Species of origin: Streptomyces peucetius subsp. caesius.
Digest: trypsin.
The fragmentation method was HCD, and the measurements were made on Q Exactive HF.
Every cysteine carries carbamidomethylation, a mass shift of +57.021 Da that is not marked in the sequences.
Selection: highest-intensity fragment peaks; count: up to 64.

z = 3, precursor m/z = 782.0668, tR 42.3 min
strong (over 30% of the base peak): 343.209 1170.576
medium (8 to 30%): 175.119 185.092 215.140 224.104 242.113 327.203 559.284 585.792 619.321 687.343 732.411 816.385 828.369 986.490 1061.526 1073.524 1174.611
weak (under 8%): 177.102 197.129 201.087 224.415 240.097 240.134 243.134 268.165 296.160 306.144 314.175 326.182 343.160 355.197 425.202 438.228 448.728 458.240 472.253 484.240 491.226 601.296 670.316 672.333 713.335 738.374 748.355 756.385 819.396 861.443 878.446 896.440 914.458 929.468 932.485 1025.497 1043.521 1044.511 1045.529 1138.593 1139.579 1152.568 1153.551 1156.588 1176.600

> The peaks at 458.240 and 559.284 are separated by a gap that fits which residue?
Gap of 101.044 observed, consistent with residue mass 101.048 for threonine (T).

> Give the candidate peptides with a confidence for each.
ELAEKGQTGFIPSGIEQTDPAR
P(correct): 0.99

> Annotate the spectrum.
343.209 -> y3, 1170.576 -> y11, 816.385 -> y7, 585.792 -> y11(2+), 1073.524 -> y10, 986.490 -> y9, 1061.526 -> b10, 175.119 -> y1, 215.140 -> a2, 687.343 -> y6, 242.113 -> internal PSG, 559.284 -> y5, 1174.611 -> b11, 185.092 -> internal PS, 224.104 -> internal PSG-18, 914.458 -> b9, 1152.568 -> y11-18, 355.197 -> internal IPSG, 458.240 -> y4, 484.240 -> internal PSGIE, 1043.521 -> b10-18, 243.134 -> b2, 201.087 -> internal AE, 1153.551 -> y11-17, 896.440 -> b9-18, 326.182 -> y3-17, 296.160 -> b3-18, 306.144 -> internal TGF, 756.385 -> b7, 738.374 -> b7-18, 929.468 -> y8, 314.175 -> b3, 670.316 -> y6-17, 425.202 -> b4-18, 448.728 -> b9-18(2+)

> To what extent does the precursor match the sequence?
The computed m/z is 782.0642; the error is therefore +3.4 ppm.

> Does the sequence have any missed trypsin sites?
The count is 1, after K5.

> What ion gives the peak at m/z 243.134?
Ion b2 is the peak at m/z 243.134: the first 2 residues (EL), charge 1+.

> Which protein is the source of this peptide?
cytochrome-c oxidase (coxB, A0ABY6I3Y4), residues 287 to 308.